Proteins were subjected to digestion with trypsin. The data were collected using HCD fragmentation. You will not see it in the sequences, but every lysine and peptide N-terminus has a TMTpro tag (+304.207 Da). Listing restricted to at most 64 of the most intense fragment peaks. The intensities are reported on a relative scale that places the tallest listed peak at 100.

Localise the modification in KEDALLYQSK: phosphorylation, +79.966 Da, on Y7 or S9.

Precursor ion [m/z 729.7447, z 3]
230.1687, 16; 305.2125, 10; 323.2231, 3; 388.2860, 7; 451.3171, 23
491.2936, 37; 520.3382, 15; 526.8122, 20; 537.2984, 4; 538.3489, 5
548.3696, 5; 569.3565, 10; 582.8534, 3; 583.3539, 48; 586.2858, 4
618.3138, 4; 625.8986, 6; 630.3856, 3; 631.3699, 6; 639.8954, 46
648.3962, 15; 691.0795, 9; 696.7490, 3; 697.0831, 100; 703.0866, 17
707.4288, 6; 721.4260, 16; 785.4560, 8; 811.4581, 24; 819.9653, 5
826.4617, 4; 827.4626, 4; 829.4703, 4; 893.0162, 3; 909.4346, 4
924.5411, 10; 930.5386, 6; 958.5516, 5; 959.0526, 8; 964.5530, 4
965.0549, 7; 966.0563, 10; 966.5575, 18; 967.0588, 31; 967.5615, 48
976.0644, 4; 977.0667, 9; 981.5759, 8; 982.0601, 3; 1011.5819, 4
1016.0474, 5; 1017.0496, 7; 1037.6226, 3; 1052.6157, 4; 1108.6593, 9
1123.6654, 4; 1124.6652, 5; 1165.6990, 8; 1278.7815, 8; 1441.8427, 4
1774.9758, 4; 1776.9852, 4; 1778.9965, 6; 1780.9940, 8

A fit to b7^2 at 721.4260, b8^2 at 785.4560 and b7 at 1441.8427 is obtained with S9 and not with Y7. KEDALLYQS[Phospho]K, with S9 as the site.

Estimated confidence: confident, 99%
Peak annotations:
  697.0831 precursor-98^3
  583.3539 b5^2
  639.8954 b6^2
  491.2936 b3^2
  811.4581 y4-98
  451.3171 y1
  526.8122 b4^2
  721.4260 b7^2
  520.3382 y2-98
  648.3962 y3-98
  305.2125 whole tag
  924.5411 y5-98
  1108.6593 y7-98
  785.4560 b8^2
  1165.6990 b5
  1278.7815 b6
  981.5759 b3
  819.9653 b9-98^2
  1052.6157 b4
  1441.8427 b7
  964.5530 b3-17
  618.3138 y2
  909.4346 y4
  1037.6226 y6-98